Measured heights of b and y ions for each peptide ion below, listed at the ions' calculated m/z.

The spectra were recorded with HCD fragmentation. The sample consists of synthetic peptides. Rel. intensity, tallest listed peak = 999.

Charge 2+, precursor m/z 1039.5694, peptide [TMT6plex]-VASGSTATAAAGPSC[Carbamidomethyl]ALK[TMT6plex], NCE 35
329.239 = 639 (b1), 376.276 = 919 (y1), 400.276 = 470 (b2), 487.308 = 280 (b3), 489.360 = 350 (y2)
544.329 = 160 (b4), 560.397 = 230 (y3), 631.361 = 270 (b5), 720.428 = 210 (y4), 732.409 = 370 (b6)
803.446 = 450 (b7), 807.460 = 70 (y5), 875.454 = 40 (y17²⁺), 904.512 = 999 (y6), 961.534 = 909 (y7)
975.531 = 500 (b9), 1032.571 = 569 (y8), 1046.568 = 639 (b10), 1103.608 = 450 (y9), 1117.605 = 460 (b11)
1174.645 = 529 (y10), 1275.693 = 230 (y11), 1346.730 = 160 (y12), 1358.711 = 30 (b14), 1447.778 = 80 (y13)
1518.742 = 40 (b15), 1534.810 = 50 (y14), 1589.779 = 90 (b16), 1591.831 = 90 (y15), 1678.863 = 110 (y16)
1702.863 = 80 (b17), 1749.900 = 180 (y17)

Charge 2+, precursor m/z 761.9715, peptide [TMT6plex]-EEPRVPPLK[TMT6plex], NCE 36
342.236 = 40 (y4²⁺), 359.213 = 150 (b1), 371.208 = 20 (b4²⁺), 376.276 = 250 (y1), 488.255 = 310 (b2)
489.360 = 40 (y2), 518.347 = 999 (y7²⁺), 574.337 = 30 (b8²⁺), 582.869 = 160 (y8²⁺), 585.308 = 10 (b3)
586.413 = 120 (y3), 683.465 = 629 (y4), 741.409 = 170 (b4), 782.534 = 110 (y5), 840.478 = 110 (b5)
1035.688 = 260 (y7), 1147.667 = 80 (b8), 1164.730 = 60 (y8)

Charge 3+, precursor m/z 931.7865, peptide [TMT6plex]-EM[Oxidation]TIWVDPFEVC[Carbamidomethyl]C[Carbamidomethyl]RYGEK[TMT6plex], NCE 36
359.213 = 110 (b1), 376.276 = 180 (y1), 441.256 = 10 (y5²⁺), 505.318 = 20 (y2), 506.248 = 20 (b2)
521.271 = 20 (y6²⁺), 562.340 = 50 (y3), 607.296 = 40 (b3), 650.821 = 90 (y8²⁺), 715.342 = 20 (y9²⁺)
720.380 = 70 (b4), 725.403 = 70 (y4), 837.402 = 999 (y11²⁺), 881.504 = 10 (y5), 894.916 = 20 (y12²⁺)
906.459 = 30 (b5), 944.450 = 20 (y13²⁺), 1005.528 = 20 (b6), 1037.490 = 60 (y14²⁺), 1094.032 = 60 (y15²⁺)
1120.555 = 110 (b7), 1144.556 = 30 (y16²⁺), 1201.566 = 20 (y7), 1429.677 = 20 (y9), 1673.798 = 50 (y11)

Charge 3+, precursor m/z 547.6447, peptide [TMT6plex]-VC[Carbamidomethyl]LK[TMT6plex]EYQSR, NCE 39
175.119 = 490 (y1), 262.151 = 80 (y2), 329.239 = 280 (b1), 390.210 = 60 (y3), 480.309 = 470 (b4²⁺)
489.269 = 220 (b2), 520.290 = 70 (y6²⁺), 544.831 = 999 (b5²⁺), 553.273 = 360 (y4), 576.832 = 110 (y7²⁺)
602.353 = 80 (b3), 626.362 = 450 (b6²⁺), 656.848 = 500 (y8²⁺), 682.315 = 90 (y5), 690.391 = 340 (b7²⁺)
733.908 = 380 (b8²⁺)

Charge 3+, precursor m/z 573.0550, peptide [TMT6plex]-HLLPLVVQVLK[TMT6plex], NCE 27
245.184 = 40 (y2²⁺), 294.718 = 10 (y3²⁺), 297.202 = 40 (b3²⁺), 345.729 = 180 (b4²⁺), 358.747 = 50 (y4²⁺)
367.229 = 20 (b1), 376.276 = 500 (y1), 402.271 = 719 (b5²⁺), 408.281 = 60 (y5²⁺), 451.805 = 999 (b6²⁺)
480.313 = 40 (b2), 489.360 = 989 (y2), 501.339 = 360 (b7²⁺), 562.884 = 30 (y8²⁺), 565.368 = 480 (b8²⁺)
588.428 = 450 (y3), 593.397 = 350 (b3), 614.903 = 150 (b9²⁺), 716.487 = 240 (y4), 803.534 = 110 (b5)
815.555 = 80 (y5), 902.602 = 170 (b6), 914.624 = 10 (y6), 1001.671 = 70 (b7), 1129.729 = 20 (b8)

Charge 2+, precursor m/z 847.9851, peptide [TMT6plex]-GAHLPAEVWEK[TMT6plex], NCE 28
358.229 = 160 (b2), 376.276 = 210 (y1), 495.288 = 539 (b3), 505.318 = 110 (y2), 608.372 = 829 (b4)
691.398 = 160 (y3), 790.466 = 60 (y4), 905.504 = 110 (b7), 919.509 = 70 (y5), 990.546 = 50 (y6)
1004.573 = 60 (b8), 1087.599 = 999 (y7), 1200.683 = 240 (y8), 1337.741 = 90 (y9)

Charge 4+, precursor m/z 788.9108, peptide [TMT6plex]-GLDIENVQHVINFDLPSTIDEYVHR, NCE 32
175.119 = 96 (y1), 312.178 = 58 (y2), 411.246 = 58 (y3), 466.235 = 38 (y7²⁺), 515.303 = 77 (b3)
516.759 = 38 (y8²⁺), 560.275 = 19 (y9²⁺), 574.310 = 77 (y4), 608.801 = 442 (y10²⁺), 618.333 = 288 (b9²⁺)
628.387 = 58 (b4), 665.344 = 19 (y11²⁺), 667.867 = 307 (b10²⁺), 703.352 = 135 (y5), 724.409 = 288 (b11²⁺)
757.429 = 58 (b5), 781.430 = 288 (b12²⁺), 818.379 = 403 (y6), 854.965 = 96 (b13²⁺), 871.472 = 77 (b6)
912.478 = 999 (b14²⁺), 931.463 = 154 (y7), 969.020 = 384 (b15²⁺), 970.541 = 135 (b7), 1032.511 = 115 (y8)
1098.599 = 135 (b8), 1119.543 = 154 (y9), 1198.603 = 38 (y20²⁺), 1216.596 = 327 (y10), 1235.658 = 38 (b9)
1329.680 = 19 (y11)

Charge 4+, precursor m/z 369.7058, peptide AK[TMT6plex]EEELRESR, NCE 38
175.119 = 839 (y1), 262.151 = 639 (y2), 274.151 = 130 (y4²⁺), 279.676 = 240 (b3²⁺), 330.693 = 999 (y5²⁺)
391.194 = 320 (y3), 395.214 = 460 (y6²⁺), 429.302 = 240 (b2), 459.736 = 819 (y7²⁺), 524.257 = 609 (y8²⁺)

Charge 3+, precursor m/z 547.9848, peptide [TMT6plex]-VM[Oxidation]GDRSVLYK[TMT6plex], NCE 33
270.173 = 50 (y2²⁺), 326.715 = 50 (y3²⁺), 329.239 = 160 (b1), 376.276 = 509 (y1), 402.715 = 310 (b5²⁺)
446.231 = 100 (b6²⁺), 476.274 = 60 (b2), 495.766 = 100 (b7²⁺), 497.816 = 999 (y6²⁺), 539.339 = 909 (y2)
552.308 = 100 (b8²⁺), 583.840 = 130 (y8²⁺), 633.839 = 70 (b9²⁺), 648.322 = 240 (b4), 652.423 = 519 (y3)
657.358 = 140 (y9²⁺), 751.492 = 190 (y4), 838.524 = 240 (y5)

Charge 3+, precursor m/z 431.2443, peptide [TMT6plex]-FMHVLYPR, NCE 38
175.119 = 220 (y1), 272.172 = 250 (y2), 323.173 = 180 (b3²⁺), 372.707 = 30 (b4²⁺), 377.239 = 809 (b1)
392.727 = 10 (y6²⁺), 435.235 = 230 (y3), 508.279 = 999 (b2), 548.319 = 569 (y4), 645.338 = 220 (b3)
647.388 = 210 (y5), 784.446 = 20 (y6)

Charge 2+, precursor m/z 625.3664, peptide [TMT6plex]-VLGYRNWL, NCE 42
132.102 = 50 (y1), 318.181 = 90 (y2), 329.239 = 999 (b1), 409.758 = 539 (b5²⁺), 432.224 = 20 (y3)
442.323 = 529 (b2), 466.779 = 200 (b6²⁺), 499.344 = 939 (b3), 559.819 = 70 (b7²⁺), 588.325 = 90 (y4)
662.407 = 460 (b4), 751.389 = 40 (y5), 808.410 = 360 (y6), 818.509 = 50 (b5), 921.494 = 360 (y7)